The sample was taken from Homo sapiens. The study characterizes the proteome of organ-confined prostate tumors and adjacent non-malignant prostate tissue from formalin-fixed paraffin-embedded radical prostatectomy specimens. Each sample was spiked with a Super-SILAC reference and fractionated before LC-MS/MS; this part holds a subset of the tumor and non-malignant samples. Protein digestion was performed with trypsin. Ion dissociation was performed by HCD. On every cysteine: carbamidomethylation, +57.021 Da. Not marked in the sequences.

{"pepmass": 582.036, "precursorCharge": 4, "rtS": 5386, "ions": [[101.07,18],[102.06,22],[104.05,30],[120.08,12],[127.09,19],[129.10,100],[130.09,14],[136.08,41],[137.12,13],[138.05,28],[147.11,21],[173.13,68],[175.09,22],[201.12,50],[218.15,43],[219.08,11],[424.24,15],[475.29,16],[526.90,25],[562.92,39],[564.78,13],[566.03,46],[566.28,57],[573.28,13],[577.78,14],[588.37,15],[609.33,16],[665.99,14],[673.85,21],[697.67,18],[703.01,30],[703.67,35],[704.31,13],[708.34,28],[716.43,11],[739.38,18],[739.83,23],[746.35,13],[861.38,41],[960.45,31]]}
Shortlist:
1) AM[+15.9949]KDEEKMELQEMQLKEAK (about even)
2) AM[+15.9949]KDEEKMEIQEMQLKEAK (about even)
Precursor neutral mass: 2324.115 Da
What each peak is for the first candidate: 101.07 -> imm. Q, 102.06 -> imm. E, 104.05 -> imm. M, 129.10 -> y_1-H2O, 130.09 -> y_1-NH3, 147.11 -> y_1, 201.12 -> y_2-NH3, 218.15 -> y_2, 219.08 -> b_2, 424.24 -> y_7^2+, 475.29 -> y_4, 566.03 -> precursor-CH4SO^4+, 566.28 -> precursor-CH4SO^4+ isotope, 577.78 -> precursor-NH3^4+, 588.37 -> y_5, 609.33 -> y_10^2+, 673.85 -> y_11^2+, 703.01 -> y_17^3+, 716.43 -> y_6, 739.38 -> y_12^2+, 739.83 -> b_12^2+